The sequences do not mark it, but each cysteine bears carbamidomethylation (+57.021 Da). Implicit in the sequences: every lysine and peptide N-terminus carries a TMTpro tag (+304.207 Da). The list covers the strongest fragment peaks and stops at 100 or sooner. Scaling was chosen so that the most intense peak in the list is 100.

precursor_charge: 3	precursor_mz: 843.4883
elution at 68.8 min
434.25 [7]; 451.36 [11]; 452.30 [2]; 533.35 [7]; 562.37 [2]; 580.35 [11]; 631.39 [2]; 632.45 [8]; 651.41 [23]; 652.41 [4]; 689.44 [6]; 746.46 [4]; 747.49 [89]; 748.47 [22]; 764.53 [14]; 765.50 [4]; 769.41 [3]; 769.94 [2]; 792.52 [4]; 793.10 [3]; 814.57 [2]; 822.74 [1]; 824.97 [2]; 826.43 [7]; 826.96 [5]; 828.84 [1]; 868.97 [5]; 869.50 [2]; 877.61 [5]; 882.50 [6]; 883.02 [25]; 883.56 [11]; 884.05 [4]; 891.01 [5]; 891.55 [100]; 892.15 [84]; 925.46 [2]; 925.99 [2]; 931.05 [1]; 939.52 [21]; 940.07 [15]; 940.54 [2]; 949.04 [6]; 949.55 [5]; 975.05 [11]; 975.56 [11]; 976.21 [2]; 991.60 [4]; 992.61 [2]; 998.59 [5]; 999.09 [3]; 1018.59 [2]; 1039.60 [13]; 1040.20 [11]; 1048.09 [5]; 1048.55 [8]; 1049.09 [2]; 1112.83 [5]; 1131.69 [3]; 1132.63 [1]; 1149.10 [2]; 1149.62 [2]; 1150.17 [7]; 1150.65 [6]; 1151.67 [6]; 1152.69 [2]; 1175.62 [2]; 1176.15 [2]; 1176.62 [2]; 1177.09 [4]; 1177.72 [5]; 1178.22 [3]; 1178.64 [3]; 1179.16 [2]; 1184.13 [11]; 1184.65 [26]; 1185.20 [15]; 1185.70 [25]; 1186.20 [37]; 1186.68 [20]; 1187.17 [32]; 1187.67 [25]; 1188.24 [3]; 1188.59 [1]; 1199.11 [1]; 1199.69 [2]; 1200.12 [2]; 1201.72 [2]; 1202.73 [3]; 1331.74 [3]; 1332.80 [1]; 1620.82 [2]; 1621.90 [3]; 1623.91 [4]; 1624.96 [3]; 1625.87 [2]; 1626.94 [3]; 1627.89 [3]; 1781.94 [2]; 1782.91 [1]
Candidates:
1) EVVDPTKCNLLAEK [0.99]
Modified residues: only the fixed ones
Formula: C93[13C]21H193N21[15N]6O33S
Error: -2.8 ppm
Bond coverage: 12 of 13
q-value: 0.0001
Protein match: Alpha-2-HS-glycoprotein (AHSG, P12763)
Residues: 212-225
Species: Bos taurus
Observed mass: 2527.443 Da
Order taken from the database: P5-T6
Peak labels:
451.36,y1
580.35,y2
651.41,y3
764.53,y4
877.61,y5
991.60,y6
792.52,y8 2+
1781.94,y10
891.55,y10 2+
949.04,y11 2+
998.59,y12 2+
1048.09,y13 2+
434.25,b1
533.35,b2
632.45,b3
747.49,b4
689.44,b7 2+
769.41,b8 2+
939.52,b11 2+
975.05,b12 2+
746.46,y4-H2O
452.30,y1 isotope
652.41,y3 isotope
748.47,b4 isotope
765.50,y4 isotope
992.61,y6 isotope
1782.91,y10 isotope

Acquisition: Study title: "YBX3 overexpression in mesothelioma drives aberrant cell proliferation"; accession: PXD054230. The sample is from Homo sapiens. Sample conditions: material: cultured cells; mixed conditions: mesothelioma patient-derived cell lines 7T, 8T, 13T and healthy primary control cells. enzyme=trypsin. The spectra come from Orbitrap Fusion Lumos, and fragmentation was by CID. Fragment tolerance: 0.5 m/z.